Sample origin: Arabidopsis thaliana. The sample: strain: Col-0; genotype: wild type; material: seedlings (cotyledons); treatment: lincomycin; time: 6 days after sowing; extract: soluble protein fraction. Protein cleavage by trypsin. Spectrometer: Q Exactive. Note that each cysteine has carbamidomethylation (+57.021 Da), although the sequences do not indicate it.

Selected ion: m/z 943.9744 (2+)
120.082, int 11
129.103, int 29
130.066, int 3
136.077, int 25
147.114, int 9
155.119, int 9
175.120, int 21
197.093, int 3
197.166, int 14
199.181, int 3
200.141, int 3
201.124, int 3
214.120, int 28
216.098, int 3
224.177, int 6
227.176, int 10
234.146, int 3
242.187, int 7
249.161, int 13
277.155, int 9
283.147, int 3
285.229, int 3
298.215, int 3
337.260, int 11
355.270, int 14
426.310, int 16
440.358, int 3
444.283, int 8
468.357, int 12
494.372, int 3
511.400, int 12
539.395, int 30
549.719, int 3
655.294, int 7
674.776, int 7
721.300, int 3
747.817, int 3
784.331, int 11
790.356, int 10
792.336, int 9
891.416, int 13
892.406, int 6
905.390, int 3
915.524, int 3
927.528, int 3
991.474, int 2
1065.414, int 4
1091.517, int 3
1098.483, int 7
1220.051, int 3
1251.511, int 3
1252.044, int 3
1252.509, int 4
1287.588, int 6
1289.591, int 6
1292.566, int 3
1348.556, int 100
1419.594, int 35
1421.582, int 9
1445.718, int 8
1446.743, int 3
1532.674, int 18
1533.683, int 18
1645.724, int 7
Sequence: KLILAPWCDEEEVER (0.99)
Theoretical neutral mass: 1885.9244 Da; Precursor mass error: +5.2 ppm; Matched intensity: 51%; Cleavages seen: 9 of 14; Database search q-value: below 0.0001; Measured neutral mass: 1885.934 Da; Residues the ladder does not order: K1-L2, E10-E14
Fragment assignments:
1348.556  y10
1419.594  y11
539.395  b5
175.120  y1
1533.683  y12 13C
1532.674  y12
355.270  b3
468.357  b4
511.400  a5
337.260  b3-H2O
227.176  internal LI
790.356  y6
242.187  b2
674.776  y10^2
224.177  b2-H2O
1252.509  y9 13C
1065.414  y8
298.215  internal ILA
1251.511  y9
905.390  y7
440.358  a4
199.181  internal LI-CO